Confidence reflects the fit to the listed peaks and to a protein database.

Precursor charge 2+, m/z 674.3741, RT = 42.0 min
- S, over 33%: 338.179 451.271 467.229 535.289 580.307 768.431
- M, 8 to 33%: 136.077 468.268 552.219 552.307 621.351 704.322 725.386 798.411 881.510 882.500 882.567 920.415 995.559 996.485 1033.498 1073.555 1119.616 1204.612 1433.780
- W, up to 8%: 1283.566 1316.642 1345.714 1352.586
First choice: (pyro)-QQLNIFAVIYR - 99%
Modifications: cyclisation to pyroglutamate on the N-terminus; Molecular formula: C64H98N16O16; Error: -0.8 ppm; Share of listed intensity explained: 59%; Bonds covered: 6 of 10
Matched peaks:
m/z 136.077: Imm-Y
m/z 338.179: y2
m/z 451.271: y3
m/z 467.229: b4
m/z 552.307: a5
m/z 580.307: b5
m/z 768.431: y6
m/z 798.411: b7
m/z 881.510: y7
m/z 995.559: y8

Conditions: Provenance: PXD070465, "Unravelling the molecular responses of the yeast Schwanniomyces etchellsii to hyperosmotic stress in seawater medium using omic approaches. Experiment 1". The sample: organism: Schwanniomyces etchellsii; strain: CECT 11406; material: yeast cells. Protease for the digest: trypsin. Instrument used: TripleTOF 6600+.